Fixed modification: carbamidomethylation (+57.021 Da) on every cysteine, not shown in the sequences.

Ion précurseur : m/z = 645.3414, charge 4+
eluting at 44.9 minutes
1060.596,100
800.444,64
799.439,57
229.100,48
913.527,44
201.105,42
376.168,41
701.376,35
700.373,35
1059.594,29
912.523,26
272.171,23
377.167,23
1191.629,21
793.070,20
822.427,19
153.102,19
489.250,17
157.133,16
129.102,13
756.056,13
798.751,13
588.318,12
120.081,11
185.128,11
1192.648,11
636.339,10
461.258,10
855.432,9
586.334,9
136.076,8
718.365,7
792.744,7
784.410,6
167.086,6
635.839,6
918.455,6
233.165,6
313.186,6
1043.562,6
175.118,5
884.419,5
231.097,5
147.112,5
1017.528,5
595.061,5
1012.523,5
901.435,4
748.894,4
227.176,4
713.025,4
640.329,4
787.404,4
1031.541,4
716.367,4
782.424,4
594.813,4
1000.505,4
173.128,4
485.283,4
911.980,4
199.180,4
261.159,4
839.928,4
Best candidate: LAQLEEAKQASIQHIQNAIDTEK, very likely
PTMs: none; Elemental formula: C110H184N32O39; Explained intensity: 15%; Bond coverage: 10 of 22; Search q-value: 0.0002; Protein's organism: Homo sapiens; Observed mass: 2577.336 Da; Order not fixed by the main ion series: E6-Q9, S11-H14, Q16-E22
Ion assignments: y1-H2O = 129.102, y1 = 147.112, a2 = 157.133, b2 = 185.128, b3 = 313.186, y11-NH3^2 = 640.329, y19^3 = 718.365, y13^2 = 748.894, y20^3 = 756.056, y14^2 = 784.410, y21^3 = 798.751, y22^3 = 822.427, y15-NH3^2 = 839.928, y8-NH3 = 901.435, y8 = 918.455, y18^2 = 1012.523, y9 = 1031.541
Probably mixed in: PMFIVNTNVPR [z=2] - y1 = 175.118, b2 = 229.100, y2 = 272.171, b3 = 376.168, y4 = 485.283, b4 = 489.250, y5 = 586.334, b5 = 588.318, y6 = 700.373, y7 = 799.439, y8 = 912.523, y9 = 1059.594

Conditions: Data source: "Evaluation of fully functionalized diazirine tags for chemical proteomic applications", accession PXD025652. This sample is of Homo sapiens origin. enzyme=trypsin. The instrument was Orbitrap Fusion Lumos, and the fragmentation method was HCD.